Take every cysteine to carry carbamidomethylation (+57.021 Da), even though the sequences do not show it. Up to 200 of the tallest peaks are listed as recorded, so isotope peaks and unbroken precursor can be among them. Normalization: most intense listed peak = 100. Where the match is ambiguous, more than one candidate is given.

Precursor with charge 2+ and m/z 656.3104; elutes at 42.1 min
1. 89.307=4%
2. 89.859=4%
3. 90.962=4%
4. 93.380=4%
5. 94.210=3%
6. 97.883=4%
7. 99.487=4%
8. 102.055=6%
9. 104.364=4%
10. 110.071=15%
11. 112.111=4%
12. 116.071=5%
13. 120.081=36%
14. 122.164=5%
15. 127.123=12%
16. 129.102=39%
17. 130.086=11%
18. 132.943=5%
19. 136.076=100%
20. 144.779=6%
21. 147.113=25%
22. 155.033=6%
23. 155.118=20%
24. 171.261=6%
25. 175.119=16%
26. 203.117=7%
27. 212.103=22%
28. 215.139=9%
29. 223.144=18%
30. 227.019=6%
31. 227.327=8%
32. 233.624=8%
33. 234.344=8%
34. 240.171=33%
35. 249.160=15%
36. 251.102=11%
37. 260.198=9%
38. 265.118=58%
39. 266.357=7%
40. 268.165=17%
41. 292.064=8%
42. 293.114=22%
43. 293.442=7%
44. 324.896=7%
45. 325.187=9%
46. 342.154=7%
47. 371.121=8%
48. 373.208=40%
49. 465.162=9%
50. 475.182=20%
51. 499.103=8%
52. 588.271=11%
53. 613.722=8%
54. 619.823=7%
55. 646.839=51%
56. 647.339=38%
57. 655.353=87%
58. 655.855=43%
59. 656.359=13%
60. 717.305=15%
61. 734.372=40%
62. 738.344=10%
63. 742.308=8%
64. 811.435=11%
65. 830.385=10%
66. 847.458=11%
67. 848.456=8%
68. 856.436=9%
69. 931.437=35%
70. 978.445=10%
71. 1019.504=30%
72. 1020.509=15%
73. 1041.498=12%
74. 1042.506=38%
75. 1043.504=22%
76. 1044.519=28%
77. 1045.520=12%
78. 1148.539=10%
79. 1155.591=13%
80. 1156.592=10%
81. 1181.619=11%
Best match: YEGDLPDFDIK
Match probability: 0.99
PTMs: none; Formula: C60H86N12O21; Calculated monoisotopic mass: 1310.6030 Da; Backbone bonds with an ion: 6 of 10; Organism: Prevotella intermedia; Observed mass: 1310.606 Da; Cleavage: one end was not made by the enzyme; Order taken from the database: G3-D4, P6-D9
Fragment annotation: 147.113 = y1 +K, 260.198 = y2 +I, 734.372 = y6, 847.458 = y7 +L, 1019.504 = y9 +GD, 1148.539 = y10 +E, 293.114 = b2 +YE, 465.162 = b4 +GD, 129.102 = y1-H2O, 130.086 = y1-NH3, 265.118 = a2, 475.182 = PDFD internal, 588.271 = PDFDI internal, 102.055 = imm E, 120.081 = imm F, 136.076 = imm Y, 848.456 = y7 M+1, 1020.509 = y9 M+1

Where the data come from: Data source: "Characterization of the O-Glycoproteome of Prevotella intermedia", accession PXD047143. Sample from Prevotella intermedia ATCC 25611 = DSM 20706. Sample conditions: strain: ATCC 25611. Protease used: trypsin. Source instrument: Orbitrap Fusion Lumos.